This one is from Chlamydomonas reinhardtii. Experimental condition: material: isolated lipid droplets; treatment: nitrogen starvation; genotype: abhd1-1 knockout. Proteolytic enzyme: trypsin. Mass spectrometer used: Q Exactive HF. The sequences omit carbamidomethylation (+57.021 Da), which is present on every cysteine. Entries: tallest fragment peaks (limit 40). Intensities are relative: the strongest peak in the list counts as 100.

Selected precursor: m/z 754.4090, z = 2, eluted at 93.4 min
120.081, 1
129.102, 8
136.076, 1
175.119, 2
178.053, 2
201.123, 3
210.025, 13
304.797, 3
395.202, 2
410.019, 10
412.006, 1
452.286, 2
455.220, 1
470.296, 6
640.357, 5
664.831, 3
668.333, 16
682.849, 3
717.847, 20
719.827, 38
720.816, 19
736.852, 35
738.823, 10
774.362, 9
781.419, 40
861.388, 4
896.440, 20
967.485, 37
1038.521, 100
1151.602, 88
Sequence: DIKLAADIGSTTFR
How sure: near certain, 99%
Modifications: none | Chemical formula: C66H110N18O22 | Monoisotopic mass: 1506.8042 Da | Bond coverage: 8 of 13 | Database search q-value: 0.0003 | Protein's organism: Chlamydomonas reinhardtii | Measured neutral mass: 1506.803 Da
Assigned peaks:
120.081, 1 [imm F]
129.102, 8 [?]
136.076, 1 [?]
175.119, 2 [y1]
178.053, 2 [?]
201.123, 3 [a2]
210.025, 13 [?]
304.797, 3 [?]
395.202, 2 [?]
410.019, 10 [?]
412.006, 1 [?]
452.286, 2 [b4-18]
455.220, 1 [?]
470.296, 6 [b4]
640.357, 5 [y12(2+)]
664.831, 3 [?]
668.333, 16 [y6]
682.849, 3 [?]
717.847, 20 [?]
719.827, 38 [?]
720.816, 19 [?]
736.852, 35 [?]
738.823, 10 [?]
774.362, 9 [?]
781.419, 40 [y7]
861.388, 4 [?]
896.440, 20 [y8]
967.485, 37 [y9]
1038.521, 100 [y10]
1151.602, 88 [y11]